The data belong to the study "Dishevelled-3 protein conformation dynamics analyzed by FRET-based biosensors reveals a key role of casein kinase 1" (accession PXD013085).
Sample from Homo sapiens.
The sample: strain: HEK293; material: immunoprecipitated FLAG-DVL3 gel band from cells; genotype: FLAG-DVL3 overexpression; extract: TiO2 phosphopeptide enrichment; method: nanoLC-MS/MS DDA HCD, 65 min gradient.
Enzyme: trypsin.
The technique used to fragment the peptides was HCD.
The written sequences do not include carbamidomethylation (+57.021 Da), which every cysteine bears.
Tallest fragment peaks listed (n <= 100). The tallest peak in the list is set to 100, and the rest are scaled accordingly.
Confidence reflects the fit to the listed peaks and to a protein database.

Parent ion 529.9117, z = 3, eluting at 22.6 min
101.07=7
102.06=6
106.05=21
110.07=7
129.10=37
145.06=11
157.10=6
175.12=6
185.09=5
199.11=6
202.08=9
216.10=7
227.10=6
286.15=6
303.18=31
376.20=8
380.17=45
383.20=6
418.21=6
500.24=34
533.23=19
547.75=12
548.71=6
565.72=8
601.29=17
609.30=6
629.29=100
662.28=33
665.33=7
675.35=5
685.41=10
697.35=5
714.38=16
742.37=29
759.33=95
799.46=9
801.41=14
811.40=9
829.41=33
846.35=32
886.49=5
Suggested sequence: REVDEISPEDDQR - 99%
Precursor error: -2.5 ppm; Explained intensity: 74%; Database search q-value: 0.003; Protein: RNA-binding protein 15 (RBM15, Q96T37); Position in protein: 359-371; Organism: Homo sapiens; Peptide ends: one end was not made by the enzyme
Peak assignments:
ion	m/z
y1+	175.12
y2+	303.18
y3+	418.21
y4+	533.23
y5+	662.28
y6+	759.33
y6++	380.17
y7+	846.35
b2+	286.15
b4+	500.24
b5+	629.29
b6+	742.37
b7+	829.41
b7-H2O+	811.40
a6+	714.38
a7+	801.41
SP-CO internal	157.10
SP internal	185.09
PE-CO internal	199.11
PE internal	227.10
imm. Q	101.07
imm. E	102.06